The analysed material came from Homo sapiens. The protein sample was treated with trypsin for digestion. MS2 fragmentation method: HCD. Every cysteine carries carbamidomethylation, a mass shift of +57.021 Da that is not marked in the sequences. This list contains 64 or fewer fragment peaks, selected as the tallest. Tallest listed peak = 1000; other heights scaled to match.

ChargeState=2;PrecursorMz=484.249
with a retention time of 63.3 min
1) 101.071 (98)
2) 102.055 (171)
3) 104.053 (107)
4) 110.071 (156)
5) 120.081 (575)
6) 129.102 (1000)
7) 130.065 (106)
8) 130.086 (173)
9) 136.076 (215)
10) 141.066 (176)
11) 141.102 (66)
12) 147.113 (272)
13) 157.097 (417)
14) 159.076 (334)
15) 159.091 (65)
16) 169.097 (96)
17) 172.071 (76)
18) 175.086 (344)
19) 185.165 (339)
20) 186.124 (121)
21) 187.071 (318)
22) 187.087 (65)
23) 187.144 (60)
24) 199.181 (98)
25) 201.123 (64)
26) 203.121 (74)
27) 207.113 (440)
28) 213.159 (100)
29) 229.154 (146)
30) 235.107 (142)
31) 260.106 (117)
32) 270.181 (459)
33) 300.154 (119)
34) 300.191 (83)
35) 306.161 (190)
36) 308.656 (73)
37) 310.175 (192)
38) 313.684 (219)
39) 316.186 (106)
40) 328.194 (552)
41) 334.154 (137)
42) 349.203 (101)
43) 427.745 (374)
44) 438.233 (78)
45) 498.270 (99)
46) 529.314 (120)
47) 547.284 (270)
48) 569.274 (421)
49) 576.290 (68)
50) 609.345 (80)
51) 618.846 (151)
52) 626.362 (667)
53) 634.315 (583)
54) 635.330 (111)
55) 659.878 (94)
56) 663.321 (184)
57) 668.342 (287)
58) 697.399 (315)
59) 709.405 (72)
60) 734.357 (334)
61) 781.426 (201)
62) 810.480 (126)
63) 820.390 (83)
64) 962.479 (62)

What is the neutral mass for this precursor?
Neutral mass: 966.483 Da; formula: (m/z − 1.00728) × 2.

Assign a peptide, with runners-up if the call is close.
GELVMQYK
Probability: 0.99
Also possible: none in contention

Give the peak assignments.
* 129.102 = y1-H2O
* 569.274 = y4
* 159.076 = a2
* 187.071 = b2
* 668.342 = y5
* 147.113 = y1
* 136.076 = imm Y
* 781.426 = y6
* 310.175 = y2
* 130.086 = y1-NH3
* 102.055 = imm E
* 300.154 = b3
* 104.053 = imm M
* 101.071 = imm Q
* 438.233 = y3

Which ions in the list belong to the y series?
y1, y2, y3, y4, y5 and y6.

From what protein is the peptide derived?
Diacylglycerol kinase gamma (DGKG, P49619), residues 418 to 425.

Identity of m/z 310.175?
What appears at m/z 310.175 is y2, namely the last 2 residues (YK), charge 1+.